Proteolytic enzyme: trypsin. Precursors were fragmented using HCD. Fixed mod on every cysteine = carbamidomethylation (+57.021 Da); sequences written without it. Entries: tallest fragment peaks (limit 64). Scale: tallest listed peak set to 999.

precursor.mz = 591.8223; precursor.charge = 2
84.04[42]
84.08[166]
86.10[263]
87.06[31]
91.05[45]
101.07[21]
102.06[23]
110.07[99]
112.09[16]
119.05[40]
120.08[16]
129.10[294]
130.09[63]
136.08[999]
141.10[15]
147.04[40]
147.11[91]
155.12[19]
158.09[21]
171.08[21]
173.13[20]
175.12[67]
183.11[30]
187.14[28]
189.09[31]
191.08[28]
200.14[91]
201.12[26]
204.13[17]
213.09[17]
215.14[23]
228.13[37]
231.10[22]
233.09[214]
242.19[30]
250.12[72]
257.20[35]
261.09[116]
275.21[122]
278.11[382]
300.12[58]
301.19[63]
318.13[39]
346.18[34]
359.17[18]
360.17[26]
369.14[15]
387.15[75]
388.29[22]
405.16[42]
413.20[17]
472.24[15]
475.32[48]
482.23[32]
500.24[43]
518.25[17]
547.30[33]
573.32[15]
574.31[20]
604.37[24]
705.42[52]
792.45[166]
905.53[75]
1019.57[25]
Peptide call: YNISTESIKK (secure)
Modifications: none | Molecular formula: C52H87N13O18 | Calculated mass: 1181.6292 Da | Intensity explained: 76% | Residues whose order the peaks leave open: none
Peaks accounted for: 84.04 imm(E-H2O), 84.08 imm(K-NH3), 86.10 imm(L/I), 87.06 imm(N), 102.06 imm(E), 129.10 y1-H2O, 130.09 y1-NH3, 136.08 imm(Y), 147.11 y1, 171.08 ST-H2O internal, 173.13 IS-CO internal, 183.11 IS-H2O internal, 189.09 ST internal, 200.14 NI-CO internal, 201.12 IS internal, 213.09 TE-H2O internal, 228.13 NI internal, 231.10 TE internal, 242.19 IK internal, 250.12 a2, 257.20 y2-H2O, 261.09 b2-NH3, 275.21 y2, 278.11 b2, 300.12 STE-H2O internal, 318.13 STE internal, 388.29 y3, 405.16 STES internal, 475.32 y4, 604.37 y5, 705.42 y6, 792.45 y7, 905.53 y8, 1019.57 y9